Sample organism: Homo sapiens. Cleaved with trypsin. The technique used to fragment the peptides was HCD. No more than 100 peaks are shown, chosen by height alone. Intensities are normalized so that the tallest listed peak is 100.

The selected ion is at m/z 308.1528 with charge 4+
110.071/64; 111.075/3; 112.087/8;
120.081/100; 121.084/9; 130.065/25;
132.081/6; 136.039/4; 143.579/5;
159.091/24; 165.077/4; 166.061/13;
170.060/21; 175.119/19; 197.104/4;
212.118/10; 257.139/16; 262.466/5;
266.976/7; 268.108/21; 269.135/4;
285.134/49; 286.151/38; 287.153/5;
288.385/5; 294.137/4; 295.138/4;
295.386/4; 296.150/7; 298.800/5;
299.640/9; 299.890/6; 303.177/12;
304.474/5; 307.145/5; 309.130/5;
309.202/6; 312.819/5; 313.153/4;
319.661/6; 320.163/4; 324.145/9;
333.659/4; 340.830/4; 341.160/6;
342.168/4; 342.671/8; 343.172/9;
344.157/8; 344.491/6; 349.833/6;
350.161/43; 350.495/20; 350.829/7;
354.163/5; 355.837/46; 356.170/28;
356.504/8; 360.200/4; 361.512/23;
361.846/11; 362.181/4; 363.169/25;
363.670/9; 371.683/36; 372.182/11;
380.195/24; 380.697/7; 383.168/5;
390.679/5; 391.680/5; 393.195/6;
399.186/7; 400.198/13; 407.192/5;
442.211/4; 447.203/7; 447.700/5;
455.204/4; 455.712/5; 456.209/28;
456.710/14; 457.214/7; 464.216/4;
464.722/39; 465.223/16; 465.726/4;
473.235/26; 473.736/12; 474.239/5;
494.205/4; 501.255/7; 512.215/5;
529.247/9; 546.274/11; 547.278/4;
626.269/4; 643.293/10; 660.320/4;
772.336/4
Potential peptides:
1) FHWGRENQR, probability 0.99
Modified residues: none
Formula: C54H76N20O14
Calculated mass: 1228.5850 Da
Precursor error: -2.3 ppm
Intensity explained: 52%
Source protein: Carbonic anhydrase-related protein (CA8, P35219)
Taxon: Homo sapiens
Precursor neutral mass: 1228.582 Da
Residues whose order the peaks leave open: G4-R5
Interpreted peaks: immonium F = 120.081 | immonium H = 110.071 | b2 = 285.134 | y7-NH3++ = 464.722 | y2-NH3 = 286.151 | y6-NH3++ = 371.683 | y7++ = 473.235 | immonium W = 159.091 | y6++ = 380.195 | y8+++ = 361.512 | y1 = 175.119 | a2 = 257.139 | y7-NH3++ isotope = 465.223 | y2 = 303.177 | y7++ isotope = 473.736 | y8+++ isotope = 361.846 | y6-NH3++ isotope = 372.182 | int HW = 324.145 | y5-NH3++ = 343.172 | immonium F isotope = 121.084 | int WGRE = 529.247 | immonium R-NH3 = 112.087 | b5++ = 342.671 | y6++ isotope = 380.697 | int GREN = 457.214 | int HW-CO = 296.150 | y2-NH3++ = 143.579 | y2-NH3 isotope = 287.153 | y7++ 2nd isotope = 474.239 | b6++ = 407.192 | b7-H2O++ = 455.204 | y7-NH3++ 2nd isotope = 465.726 | y8+++ 2nd isotope = 362.181 | b7++ = 464.216 | immonium H isotope = 111.075